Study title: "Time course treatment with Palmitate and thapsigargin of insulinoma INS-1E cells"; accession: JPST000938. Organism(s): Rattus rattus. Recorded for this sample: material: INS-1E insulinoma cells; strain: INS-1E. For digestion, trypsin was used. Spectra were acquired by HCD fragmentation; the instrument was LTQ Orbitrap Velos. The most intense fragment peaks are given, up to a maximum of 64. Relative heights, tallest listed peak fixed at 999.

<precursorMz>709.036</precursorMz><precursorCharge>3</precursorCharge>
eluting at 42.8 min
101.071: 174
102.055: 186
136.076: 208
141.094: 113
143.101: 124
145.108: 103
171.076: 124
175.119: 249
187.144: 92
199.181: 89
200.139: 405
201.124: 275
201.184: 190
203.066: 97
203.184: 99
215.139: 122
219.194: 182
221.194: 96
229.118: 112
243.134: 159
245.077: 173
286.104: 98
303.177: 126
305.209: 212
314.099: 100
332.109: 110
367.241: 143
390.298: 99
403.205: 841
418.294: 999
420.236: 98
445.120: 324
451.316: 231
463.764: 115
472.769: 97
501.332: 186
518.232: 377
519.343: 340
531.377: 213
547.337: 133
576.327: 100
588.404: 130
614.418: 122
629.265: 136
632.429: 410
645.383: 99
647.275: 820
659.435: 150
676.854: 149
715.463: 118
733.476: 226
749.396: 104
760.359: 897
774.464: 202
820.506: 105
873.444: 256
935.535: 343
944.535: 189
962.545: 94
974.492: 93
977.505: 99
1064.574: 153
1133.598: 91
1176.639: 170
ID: (+304.21)-LTLTSDESTLIEDGNGR
Reliability: 0.99
PTMs: an iTRAQ 8-plex tag on the N-terminus | Bonds covered: 14 of 16 | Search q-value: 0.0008 | Measured neutral mass: 2124.086 Da
Marked peaks: [(418.294, "b1"), (760.359, "y7"), (403.205, "y4"), (647.275, "y6"), (632.429, "b3"), (518.232, "y5"), (935.535, "b6"), (519.343, "b2"), (873.444, "y8"), (175.119, "y1"), (733.476, "b4"), (305.209, "intact tag"), (102.055, "imm. E"), (501.332, "b2-H2O"), (245.077, "int DE"), (243.134, "int IE"), (1064.574, "b7"), (629.265, "y6-H2O"), (215.139, "int TL"), (614.418, "b3-H2O"), (715.463, "b4-H2O"), (332.109, "int SDE"), (820.506, "b5"), (314.099, "int SDE-H2O"), (390.298, "a1"), (203.066, "int SD"), (974.492, "y9"), (187.144, "int TL-CO"), (1133.598, "b8-H2O")]